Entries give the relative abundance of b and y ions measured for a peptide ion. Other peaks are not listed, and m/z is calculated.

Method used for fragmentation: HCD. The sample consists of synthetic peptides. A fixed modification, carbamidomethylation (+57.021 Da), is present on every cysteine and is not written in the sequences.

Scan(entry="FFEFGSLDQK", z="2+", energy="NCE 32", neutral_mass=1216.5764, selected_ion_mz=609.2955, peak_mz=[794.404,923.447,295.144,647.336,424.187,275.171,390.198,147.113,590.314,503.282,1070.515,571.255,462.227,943.420], int=[999,704,656,515,450,328,261,243,137,133,127,47,46,17], ann=["y_7","y_8","b_2","y_6","b_3","y_2","y_3","y_1","y_5","y_4","y_9","b_4","y_8²⁺","b_8"])

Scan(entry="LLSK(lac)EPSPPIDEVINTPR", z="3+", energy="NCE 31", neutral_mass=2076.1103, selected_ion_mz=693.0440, peak_mz=[925.978,625.841,600.346,943.484,175.119,272.172,487.262,828.457,643.366,699.415,577.314,227.175,514.324,414.229,373.219,1153.621,300.677,462.755,740.419,1378.710,717.883,1056.568,1337.706,511.282,1134.641], int=[999,636,407,390,387,356,318,277,203,155,137,136,97,92,91,64,36,28,26,18,17,15,9,7,7], ann=["y_16²⁺","y_11²⁺","y_5","y_8","y_1","y_2","y_4","y_7","b_5","y_6","y_10²⁺","b_2","b_4","b_7²⁺","y_3","y_10","y_5²⁺","b_8²⁺","b_6","b_12","y_13²⁺","y_9","y_12","b_9²⁺","b_10"])

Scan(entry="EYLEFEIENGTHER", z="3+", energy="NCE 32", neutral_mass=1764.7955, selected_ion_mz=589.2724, peak_mz=[175.119,842.375,713.333,616.289,599.290,478.233,293.113,955.459,542.755,737.352,357.170,680.810,421.691,304.162,441.220,221.114,1231.570,406.197,796.349,811.351], int=[999,661,659,600,471,455,328,313,309,275,221,174,140,138,119,62,51,18,15,14], ann=["y_1","y_7","y_6","y_10²⁺","y_5","y_8²⁺","b_2","y_8","y_9²⁺","y_12²⁺","y_6²⁺","y_11²⁺","y_7²⁺","y_2","y_3","y_3²⁺","y_10","b_3","b_13²⁺","b_6"])

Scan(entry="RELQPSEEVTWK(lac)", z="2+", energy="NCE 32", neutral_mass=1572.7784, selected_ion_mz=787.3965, peak_mz=[219.134,405.213,527.294,1169.580,1068.532,969.464,506.261,1355.659,840.421,585.293,1047.499,399.235,485.235,711.378,534.770,286.151,356.193,605.329,624.346,420.714,734.372], int=[999,699,545,395,393,382,219,117,112,84,67,65,58,34,32,26,23,21,18,6,2], ann=["y_1","y_2","b_4","b_10","b_9","b_8","y_3","b_11","b_7","b_10²⁺","y_8","b_3","b_8²⁺","b_6","b_9²⁺","b_2","b_6²⁺","y_4","b_5","b_7²⁺","y_5"])

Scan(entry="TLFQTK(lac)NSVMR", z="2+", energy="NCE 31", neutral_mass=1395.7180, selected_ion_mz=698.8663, peak_mz=[907.467,215.139,1182.594,1035.525,606.303,806.419,306.159,175.119,492.260,518.266,591.800,591.314,362.207,454.237,403.713,1295.678,992.505], int=[999,771,611,549,403,367,361,305,210,178,99,97,62,50,49,16,5], ann=["y_7","b_2","y_9","y_8","y_5","y_6","y_2","y_1","y_4","y_8²⁺","y_9²⁺","b_5","b_3","y_7²⁺","y_6²⁺","y_10","b_8"])

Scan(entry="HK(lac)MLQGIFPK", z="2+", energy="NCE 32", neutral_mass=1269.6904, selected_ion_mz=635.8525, peak_mz=[244.166,147.113,338.182,880.471,391.234,582.307,1027.539,1133.639,933.523,767.387,561.340,384.197,567.323,469.223,802.482,689.398,514.273], int=[999,476,392,321,234,233,204,194,169,167,155,147,140,95,58,45,7], ann=["y_2","y_1","b_2","b_7","y_3","b_4","b_8","y_9","y_8","b_6","y_5","b_6²⁺","y_9²⁺","b_3","y_7","y_6","b_8²⁺"])

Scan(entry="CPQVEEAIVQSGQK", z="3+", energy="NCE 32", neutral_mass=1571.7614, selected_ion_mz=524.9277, peak_mz=[646.352,814.340,547.283,419.225,743.303,147.113,485.218,614.260,759.436,332.193,386.149,927.424,323.680,830.473,480.261,258.091,380.222,275.171,658.346,959.516,1026.492,274.145,138.089], int=[999,502,499,441,384,351,283,231,221,206,190,145,124,83,72,55,36,33,21,21,15,12,6], ann=["y_6","b_7","y_5","y_4","b_6","y_1","b_4","b_5","y_7","y_3","b_3","b_8","y_6²⁺","y_8","y_9²⁺","b_2","y_7²⁺","y_2","y_12²⁺","y_9","b_9","y_5²⁺","y_2²⁺"])

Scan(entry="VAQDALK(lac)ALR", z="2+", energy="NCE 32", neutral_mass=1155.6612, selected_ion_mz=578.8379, peak_mz=[858.504,171.113,986.563,559.356,743.477,175.119,672.440,359.240,414.198,1057.600,288.203,299.171,336.724,435.240,798.436,485.235], int=[999,804,732,579,557,526,470,463,241,204,179,90,86,48,40,16], ann=["y_7","b_2","y_8","y_4","y_6","y_1","y_5","y_3","b_4","y_9","y_2","b_3","y_5²⁺","b_8²⁺","b_7","b_5"])

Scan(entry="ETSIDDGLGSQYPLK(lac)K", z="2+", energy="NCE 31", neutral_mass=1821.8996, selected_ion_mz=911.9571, peak_mz=[557.366,992.541,347.229,1392.701,147.113,720.429,1162.647,935.520,318.130,231.098,1277.674,460.313,1105.625,848.488,1505.785,1592.817,718.289,831.373,546.241,661.268,847.436,1266.548,696.854,581.827,888.395,639.340], int=[999,566,389,248,230,226,219,135,118,108,103,84,74,71,32,24,20,20,18,16,15,7,7,5,5,3], ann=["y_4","y_8","y_2","y_12","y_1","y_5","y_10","y_7","b_3","b_2","y_11","y_3","y_9","y_6","y_13","y_14","b_7","b_8","b_5","b_6","y_15²⁺","b_12","y_12²⁺","y_10²⁺","b_9","y_11²⁺"])

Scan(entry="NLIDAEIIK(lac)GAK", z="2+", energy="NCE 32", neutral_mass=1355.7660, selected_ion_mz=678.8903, peak_mz=[228.134,147.113,1016.562,341.218,1129.646,588.372,701.456,475.287,901.535,830.498,456.245,527.282,218.150,656.325,769.409,451.271,1139.631], int=[999,871,685,480,285,265,242,237,201,158,93,82,50,49,49,16,14], ann=["b_2","y_1","y_9","b_3","y_10","y_5","y_6","y_4","y_8","y_7","b_4","b_5","y_2","b_6","b_7","y_8²⁺","b_10"])